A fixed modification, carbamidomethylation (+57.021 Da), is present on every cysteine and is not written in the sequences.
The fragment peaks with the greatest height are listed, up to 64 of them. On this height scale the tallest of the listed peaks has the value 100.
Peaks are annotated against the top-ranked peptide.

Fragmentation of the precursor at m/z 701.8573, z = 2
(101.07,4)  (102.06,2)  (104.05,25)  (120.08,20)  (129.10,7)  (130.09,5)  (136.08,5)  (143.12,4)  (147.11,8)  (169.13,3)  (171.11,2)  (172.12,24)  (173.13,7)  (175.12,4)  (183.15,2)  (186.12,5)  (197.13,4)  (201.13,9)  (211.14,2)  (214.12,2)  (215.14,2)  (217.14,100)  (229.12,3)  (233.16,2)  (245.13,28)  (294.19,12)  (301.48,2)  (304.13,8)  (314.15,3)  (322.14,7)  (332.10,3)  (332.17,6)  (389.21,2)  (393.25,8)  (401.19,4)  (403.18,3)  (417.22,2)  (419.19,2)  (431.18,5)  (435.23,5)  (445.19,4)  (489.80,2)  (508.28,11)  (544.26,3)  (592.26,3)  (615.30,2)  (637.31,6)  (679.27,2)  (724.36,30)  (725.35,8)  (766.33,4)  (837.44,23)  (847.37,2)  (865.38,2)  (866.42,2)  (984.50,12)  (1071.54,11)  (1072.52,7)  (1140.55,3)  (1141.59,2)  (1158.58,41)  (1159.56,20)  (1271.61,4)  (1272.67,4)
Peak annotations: 147.11 [y1], 294.19 [y2], 393.25 [y3], 508.28 [y4], 637.31 [y5], 724.36 [y6], 837.44 [y7], 984.50 [y8], 1071.54 [y9], 1158.58 [y10], 245.13 [b2], 332.17 [b3], 419.19 [b4], 129.10 [y1-H2O], 130.09 [y1-NH3], 1140.55 [y10-H2O], 314.15 [b3-H2O], 401.19 [b4-H2O], 217.14 [a2], 173.13 [internal-LS-CO], 201.13 [internal-LS], 304.13 [internal-SSF-H2O], 322.14 [internal-SSF], 435.23 [internal-LSSF], 445.19 [internal-LSED], 102.06 [immonium E], 104.05 [immonium M], 120.08 [immonium F]
Rank 1: MLSSFLSEDVFK (0.99)
Molecular formula: C64H99N13O20S | Calculated mass: 1401.6850 Da | Explained intensity: 72% | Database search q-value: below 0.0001 | From protein: Aminopeptidase N (ANPEP, P15144) | Protein positions: 486-497 | Observed mass: 1401.700 Da | Order not shown by the fragments: M1-L2

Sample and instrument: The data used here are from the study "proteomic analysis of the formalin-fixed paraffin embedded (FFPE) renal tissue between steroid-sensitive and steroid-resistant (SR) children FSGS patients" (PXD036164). The biological material was derived from Homo sapiens. Conditions of this sample: material: kidney biopsy, formalin-fixed paraffin-embedded; clinical group: focal segmental glomerulosclerosis (children). Digestion enzyme: trypsin. Fragment spectra were generated by HCD and measured on Q Exactive HF.